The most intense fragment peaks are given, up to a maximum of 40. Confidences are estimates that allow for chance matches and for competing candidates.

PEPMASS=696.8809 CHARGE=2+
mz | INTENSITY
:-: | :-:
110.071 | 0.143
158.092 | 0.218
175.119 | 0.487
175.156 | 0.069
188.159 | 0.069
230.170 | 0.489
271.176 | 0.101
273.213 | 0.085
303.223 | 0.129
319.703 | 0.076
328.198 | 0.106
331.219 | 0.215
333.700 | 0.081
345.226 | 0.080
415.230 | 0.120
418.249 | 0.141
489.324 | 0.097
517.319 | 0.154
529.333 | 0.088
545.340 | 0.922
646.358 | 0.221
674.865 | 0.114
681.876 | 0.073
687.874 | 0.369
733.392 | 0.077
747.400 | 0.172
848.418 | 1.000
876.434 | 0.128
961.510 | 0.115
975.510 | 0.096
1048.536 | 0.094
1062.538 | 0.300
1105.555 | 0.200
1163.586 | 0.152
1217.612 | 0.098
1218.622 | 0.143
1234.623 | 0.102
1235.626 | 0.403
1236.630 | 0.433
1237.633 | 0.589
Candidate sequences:
1. [+229.1629]-TSVESDISGLR, confident, 99%
Modified residues: a TMT 6/10/11-plex tag on the N-terminus | Elemental formula: C55[13C]4H102N15[15N]O22 | Error: +1.0 ppm | Matched intensity: 69% | Cleavages seen: 10 of 10 | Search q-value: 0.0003 | Organism: Gallus gallus
Explained peaks:
848.418 b_6
545.340 y_5
230.170 whole tag
175.119 y_1
687.874 p-H2O++
1062.538 y_10
646.358 b_4
158.092 y_1-NH3
331.219 b_1
1105.555 b_9
747.400 y_7
517.319 b_3
418.249 b_2
303.223 a_1
876.434 y_8
415.230 y_4-NH3
961.510 b_7
328.198 y_3-NH3
271.176 y_2-NH3
489.324 a_3
975.510 y_9
1048.536 b_8
345.226 y_3
733.392 b_5

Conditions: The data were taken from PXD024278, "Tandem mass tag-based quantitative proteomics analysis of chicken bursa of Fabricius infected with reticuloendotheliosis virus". Organism of origin: Gallus gallus. Sample conditions: strain: specific-pathogen-free chicken; material: bursa of Fabricius; fraction: 5. Enzyme used for proteolysis: trypsin. Mass spectrometer Q Exactive Plus, fragmentation HCD.